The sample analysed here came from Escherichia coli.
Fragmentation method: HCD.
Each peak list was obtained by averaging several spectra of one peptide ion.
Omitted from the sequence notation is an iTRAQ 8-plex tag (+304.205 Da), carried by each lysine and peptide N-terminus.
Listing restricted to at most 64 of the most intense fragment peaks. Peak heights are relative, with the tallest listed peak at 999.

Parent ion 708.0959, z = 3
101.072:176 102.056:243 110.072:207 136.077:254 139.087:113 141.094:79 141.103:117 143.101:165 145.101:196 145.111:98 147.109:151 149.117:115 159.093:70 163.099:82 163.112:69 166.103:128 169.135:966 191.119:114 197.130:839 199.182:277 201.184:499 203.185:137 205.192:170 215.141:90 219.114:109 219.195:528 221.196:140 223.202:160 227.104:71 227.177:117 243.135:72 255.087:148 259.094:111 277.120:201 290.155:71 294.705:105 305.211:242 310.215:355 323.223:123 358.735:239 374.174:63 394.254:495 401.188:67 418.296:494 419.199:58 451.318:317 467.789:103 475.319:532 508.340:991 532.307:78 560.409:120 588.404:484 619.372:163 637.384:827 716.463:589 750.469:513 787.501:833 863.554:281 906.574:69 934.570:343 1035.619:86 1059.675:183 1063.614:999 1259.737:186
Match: LGIQAFEPVLIEGK, 99%
Modifications: only the fixed ones; Molecular formula: C85[13C]14H164N22[15N]2O26; Intensity explained: 70%; Bond coverage: 12 of 13; From protein: DNA-directed RNA polymerase subunit beta' (rpoC, P0A8T7); Taxon: Escherichia coli; Residues the ladder does not order: P8-V9
Assigned peaks: 451.32: y1; 508.34: y2; 637.38: y3; 750.47: y4; 863.55: y5; 1059.68: y7; 418.30: b1; 475.32: b2; 588.40: b3; 716.46: b4; 787.50: b5; 934.57: b6; 1063.61: b7; 1259.74: b9; 619.37: y3-H2O; 560.41: a3; 906.57: a6; 1035.62: a7; 169.14: internal PV-CO; 191.12: internal AF-CO; 197.13: internal PV; 199.18: internal LI-CO; 215.14: internal IE-CO; 219.11: internal AF; 227.10: internal EP; 227.18: internal LI; 243.14: internal IE; 277.12: internal FE; 310.22: internal PVL; 374.17: internal FEP; 101.07: Q immonium; 102.06: E immonium; 305.21: cleaved tag